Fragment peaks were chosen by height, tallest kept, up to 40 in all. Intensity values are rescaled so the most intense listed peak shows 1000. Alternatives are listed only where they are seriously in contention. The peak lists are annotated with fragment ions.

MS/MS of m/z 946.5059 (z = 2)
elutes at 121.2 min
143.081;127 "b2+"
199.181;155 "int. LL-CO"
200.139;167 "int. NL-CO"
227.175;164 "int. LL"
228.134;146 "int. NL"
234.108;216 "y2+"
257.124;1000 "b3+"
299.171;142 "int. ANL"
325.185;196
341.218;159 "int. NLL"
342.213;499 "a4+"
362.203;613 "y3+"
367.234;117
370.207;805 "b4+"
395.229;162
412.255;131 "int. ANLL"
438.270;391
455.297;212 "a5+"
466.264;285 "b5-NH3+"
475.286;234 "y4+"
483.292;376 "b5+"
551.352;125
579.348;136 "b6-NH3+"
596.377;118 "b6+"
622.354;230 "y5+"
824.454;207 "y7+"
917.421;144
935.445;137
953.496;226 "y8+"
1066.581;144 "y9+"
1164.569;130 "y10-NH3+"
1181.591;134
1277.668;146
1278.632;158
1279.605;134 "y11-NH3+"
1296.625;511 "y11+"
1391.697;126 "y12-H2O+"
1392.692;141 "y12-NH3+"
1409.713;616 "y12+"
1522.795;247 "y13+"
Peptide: AANLLLDDIETTFLKTN [99%]
Elemental formula: C84H138N20O29; Precursor error: +1.8 ppm; Bond coverage: 12 of 16; Protein match: Iron(III) dicitrate transporter binding lipoprotein (BATR1942_01785, A0ABN3Z772); Species: Bacillus atrophaeus

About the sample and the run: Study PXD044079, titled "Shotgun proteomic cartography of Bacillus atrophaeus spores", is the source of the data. The sample was taken from Bacillus atrophaeus ATCC 9372. Sample conditions: strain: ATCC 9372; material: spores; extract: SDS-PAGE single band, trypsin digest. Digestion: trypsin. What were the spectra measured on? Q Exactive HF.